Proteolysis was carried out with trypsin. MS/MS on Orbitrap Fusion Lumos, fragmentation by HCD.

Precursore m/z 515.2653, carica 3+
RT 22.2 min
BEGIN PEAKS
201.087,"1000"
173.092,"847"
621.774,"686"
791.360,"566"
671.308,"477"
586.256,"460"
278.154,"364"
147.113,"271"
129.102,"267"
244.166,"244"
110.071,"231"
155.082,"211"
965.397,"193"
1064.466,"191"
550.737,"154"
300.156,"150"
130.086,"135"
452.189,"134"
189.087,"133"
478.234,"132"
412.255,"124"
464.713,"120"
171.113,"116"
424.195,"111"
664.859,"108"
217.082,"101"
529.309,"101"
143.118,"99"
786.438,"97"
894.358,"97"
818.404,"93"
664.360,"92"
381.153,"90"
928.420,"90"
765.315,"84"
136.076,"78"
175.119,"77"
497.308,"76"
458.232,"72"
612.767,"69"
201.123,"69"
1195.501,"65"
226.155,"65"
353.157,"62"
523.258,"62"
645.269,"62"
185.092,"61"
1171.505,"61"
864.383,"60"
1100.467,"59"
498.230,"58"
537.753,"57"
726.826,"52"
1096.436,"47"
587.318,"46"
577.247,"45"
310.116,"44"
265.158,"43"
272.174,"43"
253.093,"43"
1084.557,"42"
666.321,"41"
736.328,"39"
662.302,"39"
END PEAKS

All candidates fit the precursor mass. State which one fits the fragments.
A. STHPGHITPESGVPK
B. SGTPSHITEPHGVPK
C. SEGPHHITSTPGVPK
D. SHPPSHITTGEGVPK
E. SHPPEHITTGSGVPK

C = SEGPHHITSTPGVPK.

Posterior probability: 99%
Labelled peaks:
- imm. H, 110.071
- y1-H2O+, 129.102
- y1-NH3+, 130.086
- y1+, 147.113
- a2+, 189.087
- b2+, 217.082
- y2-H2O+, 226.155
- y2+, 244.166
- b9-H2O++, 464.713
- y5+, 497.308
- y11++, 587.318
- b6+, 645.269
- y13++, 664.360
- y13++ iso1, 664.859
- y8+, 786.438
- b9-H2O+, 928.420
Looks chimeric with: AEVAAGDHPTDAEMK/3 at m/z 514.57, with b2+ 201.087, y2+ 278.154, b3+ 300.156, y4+ 478.234, y7+ 791.360, b11+ 1064.466, y10+ 1100.467, y11+ 1171.505